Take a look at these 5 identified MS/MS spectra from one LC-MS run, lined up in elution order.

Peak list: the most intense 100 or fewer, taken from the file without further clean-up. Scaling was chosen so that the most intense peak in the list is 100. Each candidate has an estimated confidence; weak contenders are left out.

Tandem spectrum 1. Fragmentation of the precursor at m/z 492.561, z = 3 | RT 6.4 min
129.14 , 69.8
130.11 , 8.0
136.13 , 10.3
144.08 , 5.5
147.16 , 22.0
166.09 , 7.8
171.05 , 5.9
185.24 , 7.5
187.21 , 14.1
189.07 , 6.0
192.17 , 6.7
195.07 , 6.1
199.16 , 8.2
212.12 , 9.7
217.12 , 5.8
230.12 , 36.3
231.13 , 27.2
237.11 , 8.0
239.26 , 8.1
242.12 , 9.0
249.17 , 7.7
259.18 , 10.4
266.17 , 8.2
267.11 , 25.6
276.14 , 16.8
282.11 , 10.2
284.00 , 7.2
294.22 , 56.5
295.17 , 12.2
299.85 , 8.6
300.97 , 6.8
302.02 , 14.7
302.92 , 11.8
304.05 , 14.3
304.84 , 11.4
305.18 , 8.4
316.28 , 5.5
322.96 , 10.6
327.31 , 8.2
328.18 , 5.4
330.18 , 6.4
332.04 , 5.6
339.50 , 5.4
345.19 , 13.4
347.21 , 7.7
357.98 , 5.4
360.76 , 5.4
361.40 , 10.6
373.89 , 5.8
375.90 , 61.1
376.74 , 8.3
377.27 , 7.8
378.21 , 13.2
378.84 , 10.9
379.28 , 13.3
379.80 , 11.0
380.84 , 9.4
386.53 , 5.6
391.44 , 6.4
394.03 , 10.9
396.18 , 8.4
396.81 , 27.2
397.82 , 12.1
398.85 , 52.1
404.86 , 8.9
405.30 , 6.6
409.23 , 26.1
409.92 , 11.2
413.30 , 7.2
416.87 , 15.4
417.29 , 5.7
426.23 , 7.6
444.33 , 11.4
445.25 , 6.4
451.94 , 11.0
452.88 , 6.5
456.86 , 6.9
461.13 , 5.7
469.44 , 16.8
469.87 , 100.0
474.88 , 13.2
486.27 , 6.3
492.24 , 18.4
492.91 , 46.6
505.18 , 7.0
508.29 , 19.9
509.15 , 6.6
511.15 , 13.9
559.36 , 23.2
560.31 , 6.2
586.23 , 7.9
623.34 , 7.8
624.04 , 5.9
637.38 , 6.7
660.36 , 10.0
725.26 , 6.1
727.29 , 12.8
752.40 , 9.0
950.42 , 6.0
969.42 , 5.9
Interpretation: IKHEEDTDVDM[+15.9949]K [0.90]
Elemental formula: C60H98N16O25S
Cleavages seen: 7 of 11
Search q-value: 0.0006
Annotation:
* 147.16 = y1
* 294.22 = y2
* 409.23 = y3
* 623.34 = y5
* 379.28 = b3
* 637.38 = b5
* 752.40 = b6
* 129.14 = y1-H2O
* 276.14 = y2-H2O
* 508.29 = y4 or b4

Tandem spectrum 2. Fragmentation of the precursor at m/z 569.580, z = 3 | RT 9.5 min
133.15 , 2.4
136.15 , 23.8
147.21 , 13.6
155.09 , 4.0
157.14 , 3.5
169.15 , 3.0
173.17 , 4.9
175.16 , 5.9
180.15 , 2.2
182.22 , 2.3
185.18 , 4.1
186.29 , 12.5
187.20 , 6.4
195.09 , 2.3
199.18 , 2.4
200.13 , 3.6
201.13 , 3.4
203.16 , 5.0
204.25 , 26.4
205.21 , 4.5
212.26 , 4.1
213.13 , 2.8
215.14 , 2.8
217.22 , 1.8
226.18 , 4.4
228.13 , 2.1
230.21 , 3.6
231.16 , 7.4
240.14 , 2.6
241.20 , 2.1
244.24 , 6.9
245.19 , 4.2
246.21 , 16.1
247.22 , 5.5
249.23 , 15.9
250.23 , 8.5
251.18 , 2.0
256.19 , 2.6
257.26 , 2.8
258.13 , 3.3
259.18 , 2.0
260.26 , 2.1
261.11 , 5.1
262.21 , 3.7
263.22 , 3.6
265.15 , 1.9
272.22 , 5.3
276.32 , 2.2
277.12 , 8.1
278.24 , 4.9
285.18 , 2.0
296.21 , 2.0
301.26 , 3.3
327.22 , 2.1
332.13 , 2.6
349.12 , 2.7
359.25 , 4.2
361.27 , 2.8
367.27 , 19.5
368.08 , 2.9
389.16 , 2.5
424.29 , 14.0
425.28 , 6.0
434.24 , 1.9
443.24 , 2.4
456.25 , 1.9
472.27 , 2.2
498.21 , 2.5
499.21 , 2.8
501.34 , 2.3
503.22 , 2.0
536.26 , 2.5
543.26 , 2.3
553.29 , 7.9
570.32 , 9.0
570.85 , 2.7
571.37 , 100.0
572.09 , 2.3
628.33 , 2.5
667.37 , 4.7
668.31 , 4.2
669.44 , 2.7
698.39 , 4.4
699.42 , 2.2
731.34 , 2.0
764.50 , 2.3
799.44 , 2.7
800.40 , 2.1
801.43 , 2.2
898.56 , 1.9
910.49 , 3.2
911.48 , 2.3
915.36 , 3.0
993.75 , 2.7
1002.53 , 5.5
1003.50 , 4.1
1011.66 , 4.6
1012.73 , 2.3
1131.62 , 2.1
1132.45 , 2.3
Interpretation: FEAGATESDTAEHDAR [0.90]
Elemental formula: C69H103N21O30
Cleavages seen: 8 of 15
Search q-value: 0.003
Annotation:
* 175.16 = y1
* 246.21 = y2
* 361.27 = y3
* 498.21 = y4
* 698.39 = y6
* 799.44 = y7
* 501.34 = y9²⁺
* 277.12 = b2
* 731.34 = b14²⁺
* 157.14 = y1-H2O
* 228.13 = y2-H2O
* 249.23 = a2
* 699.42 = y6 13C

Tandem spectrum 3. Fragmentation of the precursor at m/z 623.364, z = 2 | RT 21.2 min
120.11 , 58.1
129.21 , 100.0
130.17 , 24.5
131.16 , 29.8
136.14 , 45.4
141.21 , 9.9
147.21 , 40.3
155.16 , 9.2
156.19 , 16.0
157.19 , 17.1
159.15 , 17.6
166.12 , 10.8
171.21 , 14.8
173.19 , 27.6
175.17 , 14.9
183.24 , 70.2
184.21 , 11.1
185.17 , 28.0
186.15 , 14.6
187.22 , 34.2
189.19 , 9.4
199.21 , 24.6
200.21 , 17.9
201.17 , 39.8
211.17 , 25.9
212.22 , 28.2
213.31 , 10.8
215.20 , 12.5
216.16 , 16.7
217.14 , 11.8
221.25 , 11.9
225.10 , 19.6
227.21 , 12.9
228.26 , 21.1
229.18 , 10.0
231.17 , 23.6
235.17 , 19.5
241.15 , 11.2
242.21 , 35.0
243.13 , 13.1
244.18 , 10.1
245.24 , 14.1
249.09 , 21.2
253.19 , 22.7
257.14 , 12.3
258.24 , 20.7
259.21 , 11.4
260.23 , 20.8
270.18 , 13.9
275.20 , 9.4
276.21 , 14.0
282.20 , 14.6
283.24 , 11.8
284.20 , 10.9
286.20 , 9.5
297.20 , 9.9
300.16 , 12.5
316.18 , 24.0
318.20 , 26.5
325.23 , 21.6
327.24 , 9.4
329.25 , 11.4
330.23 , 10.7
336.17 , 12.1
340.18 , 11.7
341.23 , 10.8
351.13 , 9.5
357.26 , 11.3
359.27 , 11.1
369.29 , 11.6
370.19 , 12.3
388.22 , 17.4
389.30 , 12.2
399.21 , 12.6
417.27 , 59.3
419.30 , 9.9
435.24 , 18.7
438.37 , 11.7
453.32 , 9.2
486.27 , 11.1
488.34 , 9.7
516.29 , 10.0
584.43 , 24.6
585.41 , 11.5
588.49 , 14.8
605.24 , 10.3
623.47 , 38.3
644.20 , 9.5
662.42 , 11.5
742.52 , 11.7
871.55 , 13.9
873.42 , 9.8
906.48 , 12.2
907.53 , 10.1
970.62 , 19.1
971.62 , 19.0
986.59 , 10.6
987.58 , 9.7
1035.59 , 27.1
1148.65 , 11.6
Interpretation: KFVESAPNIIK [0.90]
Elemental formula: C58H96N14O16
Cleavages seen: 7 of 10
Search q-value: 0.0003
Annotation:
* 147.21 = y1
* 260.23 = y2
* 584.43 = y5
* 742.52 = y7
* 871.55 = y8
* 970.62 = y9
* 276.21 = b2
* 662.42 = b6
* 873.42 = b8
* 986.59 = b9
* 129.21 = y1-H2O
* 242.21 = y2-H2O
* 258.24 = b2-H2O
* 357.26 = b3-H2O
* 486.27 = b4-H2O
* 120.11 = immonium F
* 585.41 = y5 13C

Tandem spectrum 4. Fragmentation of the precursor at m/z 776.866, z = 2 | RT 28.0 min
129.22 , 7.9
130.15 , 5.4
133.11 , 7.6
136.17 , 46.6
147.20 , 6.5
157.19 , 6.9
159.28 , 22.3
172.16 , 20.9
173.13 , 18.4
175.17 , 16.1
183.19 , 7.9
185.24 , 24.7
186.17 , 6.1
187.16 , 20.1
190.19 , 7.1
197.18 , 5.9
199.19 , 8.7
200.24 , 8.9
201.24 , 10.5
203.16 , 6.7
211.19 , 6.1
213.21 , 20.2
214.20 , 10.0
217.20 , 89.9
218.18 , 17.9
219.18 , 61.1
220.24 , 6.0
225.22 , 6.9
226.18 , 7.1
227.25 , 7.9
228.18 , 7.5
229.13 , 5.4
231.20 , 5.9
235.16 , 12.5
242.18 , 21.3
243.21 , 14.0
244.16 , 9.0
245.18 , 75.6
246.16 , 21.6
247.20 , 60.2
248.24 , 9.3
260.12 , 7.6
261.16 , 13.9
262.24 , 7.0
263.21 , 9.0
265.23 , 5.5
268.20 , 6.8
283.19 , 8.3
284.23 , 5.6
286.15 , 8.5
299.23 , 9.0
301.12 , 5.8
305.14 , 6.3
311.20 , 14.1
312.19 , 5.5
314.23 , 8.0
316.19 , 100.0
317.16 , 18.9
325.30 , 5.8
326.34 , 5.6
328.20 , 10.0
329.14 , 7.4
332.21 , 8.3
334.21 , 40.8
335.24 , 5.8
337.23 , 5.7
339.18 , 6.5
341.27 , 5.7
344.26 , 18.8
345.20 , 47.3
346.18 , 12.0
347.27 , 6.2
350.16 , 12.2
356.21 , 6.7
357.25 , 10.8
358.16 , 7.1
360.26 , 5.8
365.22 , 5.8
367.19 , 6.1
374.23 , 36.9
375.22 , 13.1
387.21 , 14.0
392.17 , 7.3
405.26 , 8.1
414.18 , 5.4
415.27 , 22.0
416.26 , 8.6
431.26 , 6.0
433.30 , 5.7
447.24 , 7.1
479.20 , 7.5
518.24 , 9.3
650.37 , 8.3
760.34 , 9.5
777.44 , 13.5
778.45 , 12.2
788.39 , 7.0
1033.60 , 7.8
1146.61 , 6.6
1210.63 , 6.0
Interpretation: MLVLDESDEM[+15.9949]LNK [0.99]
Elemental formula: C64H109N15O25S2
Cleavages seen: 7 of 12
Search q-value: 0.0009
Annotation:
* 147.20 = y1
* 261.16 = y2
* 374.23 = y3
* 650.37 = y5
* 245.18 = b2
* 344.26 = b3
* 788.39 = b7
* 129.22 = y1-H2O
* 356.21 = y3-H2O
* 357.25 = y3-NH3
* 227.25 = b2-H2O
* 217.20 = a2
* 316.19 = a3
* 375.22 = y3 13C

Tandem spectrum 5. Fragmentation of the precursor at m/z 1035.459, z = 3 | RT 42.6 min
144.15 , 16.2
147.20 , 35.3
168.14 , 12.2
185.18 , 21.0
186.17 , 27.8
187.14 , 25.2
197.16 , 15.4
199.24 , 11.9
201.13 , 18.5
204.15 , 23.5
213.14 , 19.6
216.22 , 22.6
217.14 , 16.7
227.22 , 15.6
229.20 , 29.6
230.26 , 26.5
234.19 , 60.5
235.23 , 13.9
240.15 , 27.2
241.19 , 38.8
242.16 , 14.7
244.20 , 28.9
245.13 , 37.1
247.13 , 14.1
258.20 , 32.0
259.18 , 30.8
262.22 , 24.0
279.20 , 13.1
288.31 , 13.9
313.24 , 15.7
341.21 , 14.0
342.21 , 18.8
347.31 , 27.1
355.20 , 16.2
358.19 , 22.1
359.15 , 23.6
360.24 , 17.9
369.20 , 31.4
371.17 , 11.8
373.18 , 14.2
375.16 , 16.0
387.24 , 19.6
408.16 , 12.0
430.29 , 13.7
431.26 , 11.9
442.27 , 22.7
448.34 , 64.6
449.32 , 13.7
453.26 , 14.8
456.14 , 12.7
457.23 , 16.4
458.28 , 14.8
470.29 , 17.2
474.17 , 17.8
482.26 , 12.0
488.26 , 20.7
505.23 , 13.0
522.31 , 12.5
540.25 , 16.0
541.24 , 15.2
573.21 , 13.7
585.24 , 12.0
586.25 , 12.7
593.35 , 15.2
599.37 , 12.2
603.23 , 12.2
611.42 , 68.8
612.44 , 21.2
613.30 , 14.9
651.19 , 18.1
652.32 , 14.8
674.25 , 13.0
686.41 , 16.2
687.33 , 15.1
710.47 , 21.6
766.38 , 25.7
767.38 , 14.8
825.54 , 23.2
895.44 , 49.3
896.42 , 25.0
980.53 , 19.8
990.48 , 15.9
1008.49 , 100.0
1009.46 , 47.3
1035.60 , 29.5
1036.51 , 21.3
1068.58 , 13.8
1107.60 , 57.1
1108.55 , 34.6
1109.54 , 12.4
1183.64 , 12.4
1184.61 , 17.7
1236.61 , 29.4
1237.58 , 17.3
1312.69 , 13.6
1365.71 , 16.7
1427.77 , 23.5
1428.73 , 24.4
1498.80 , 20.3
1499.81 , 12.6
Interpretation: KDEDYDEIVEEQLADEDNEDVYTLSK [0.99]
Elemental formula: C131H198N30O57
Cleavages seen: 21 of 25
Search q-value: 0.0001
Annotation:
* 147.20 = y1
* 234.19 = y2
* 347.31 = y3
* 448.34 = y4
* 611.42 = y5
* 710.47 = y6
* 825.54 = y7
* 1068.58 = y9
* 1183.64 = y10
* 1312.69 = y11
* 1427.77 = y12
* 1498.80 = y13
* 244.20 = b2
* 373.18 = b3
* 488.26 = b4
* 766.38 = b6
* 895.44 = b7
* 1008.49 = b8
* 1107.60 = b9
* 1236.61 = b10
* 1365.71 = b11
* 430.29 = y4-H2O
* 227.22 = b2-NH3
* 355.20 = b3-H2O
* 470.29 = b4-H2O
* 980.53 = a8
* 216.22 = a2 or y2-H2O
* 990.48 = b8-H2O or y17-H2O²⁺
* 449.32 = y4 13C
* 612.44 = y5 13C
* 767.38 = b6 13C
* 896.42 = b7 13C
* 1009.46 = b8 13C
* 1108.55 = b9 13C
* 1237.58 = b10 13C
* 1428.73 = y12 13C
* 1499.81 = y13 13C

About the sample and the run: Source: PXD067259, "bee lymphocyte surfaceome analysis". Organism: Apis mellifera. Sample details: material: hemocytes; extract: cell-surface tryptic shaving peptides. Proteins were proteolysed with trypsin. The mass spectrometer used was Orbitrap Exploris 240, with HCD as the fragmentation method. Fragment masses are of low resolution, good to about 0.5 m/z.